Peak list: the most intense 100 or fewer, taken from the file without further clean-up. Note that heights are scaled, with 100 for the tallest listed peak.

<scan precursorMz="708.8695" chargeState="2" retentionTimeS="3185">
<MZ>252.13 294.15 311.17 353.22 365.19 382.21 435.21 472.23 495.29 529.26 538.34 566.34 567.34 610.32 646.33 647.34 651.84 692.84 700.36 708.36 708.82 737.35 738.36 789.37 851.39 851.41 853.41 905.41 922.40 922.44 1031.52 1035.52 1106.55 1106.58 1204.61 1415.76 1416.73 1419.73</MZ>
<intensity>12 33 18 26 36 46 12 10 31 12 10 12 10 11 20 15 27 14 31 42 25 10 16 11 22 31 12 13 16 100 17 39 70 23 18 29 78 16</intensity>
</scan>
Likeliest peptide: NPVAIANNVYADR [99%]
Monoisotopic mass: 1415.7157 Da | Error: +6.2 ppm | Share of listed intensity explained: 50% | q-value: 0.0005 | Source protein: Endolysin (A0A6M4B769) | Position in protein: 98-110 | Measured neutral mass: 1415.724 Da
Marked peaks: y8 922.44, y10 1106.55, b4 382.21, y9 1035.52, b4-NH3 365.19, b3-NH3 294.15, b5 495.29, y7 851.41, precursor-NH3²⁺ 700.36, y12²⁺ 651.84, b3 311.17, y8-NH3 905.41, y6 737.35

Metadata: Protease used: trypsin. Data acquired on timsTOF HT.